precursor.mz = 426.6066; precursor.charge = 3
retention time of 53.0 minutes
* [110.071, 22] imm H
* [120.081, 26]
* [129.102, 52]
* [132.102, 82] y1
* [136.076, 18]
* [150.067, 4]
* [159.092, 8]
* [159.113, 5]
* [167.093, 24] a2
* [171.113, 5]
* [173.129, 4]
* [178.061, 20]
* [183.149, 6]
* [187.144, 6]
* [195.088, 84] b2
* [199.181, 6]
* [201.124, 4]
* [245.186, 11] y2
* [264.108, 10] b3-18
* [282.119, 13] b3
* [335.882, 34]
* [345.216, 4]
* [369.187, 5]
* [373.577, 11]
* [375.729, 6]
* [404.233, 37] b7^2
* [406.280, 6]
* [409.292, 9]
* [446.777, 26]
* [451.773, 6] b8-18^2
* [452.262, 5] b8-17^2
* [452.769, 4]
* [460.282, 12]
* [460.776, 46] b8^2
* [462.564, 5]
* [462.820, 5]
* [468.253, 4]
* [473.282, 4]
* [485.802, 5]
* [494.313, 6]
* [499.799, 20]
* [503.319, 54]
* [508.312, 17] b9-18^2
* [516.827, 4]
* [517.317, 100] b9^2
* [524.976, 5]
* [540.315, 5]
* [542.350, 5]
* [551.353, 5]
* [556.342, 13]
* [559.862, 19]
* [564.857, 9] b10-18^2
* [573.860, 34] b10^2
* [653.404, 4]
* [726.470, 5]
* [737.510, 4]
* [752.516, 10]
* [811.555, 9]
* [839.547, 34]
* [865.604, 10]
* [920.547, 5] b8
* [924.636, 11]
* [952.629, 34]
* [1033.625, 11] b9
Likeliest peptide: GHSKQIRILLL
How sure: firm
Modifications: none; Elemental formula: C58H104N18O14; Calculated monoisotopic mass: 1276.7979 Da; Precursor mass error: +0.0 ppm; Share of listed intensity explained: 48%; Cleavages seen: 6 of 10; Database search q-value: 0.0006; From protein: Glycogen debranching enzyme (AGL, P35573); Location: 2-12

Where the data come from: Species listed for the study: Escherichia coli and Homo sapiens. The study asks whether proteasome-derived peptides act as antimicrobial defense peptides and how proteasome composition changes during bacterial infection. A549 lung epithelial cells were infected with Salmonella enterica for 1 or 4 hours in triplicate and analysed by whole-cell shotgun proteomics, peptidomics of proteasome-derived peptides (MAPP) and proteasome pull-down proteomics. Sample details: strain: A549; material: cells. The peptides under study were measured in the absence of a protease digestion step. Peptides were fragmented with HCD and the spectra were recorded on Orbitrap Exploris 480.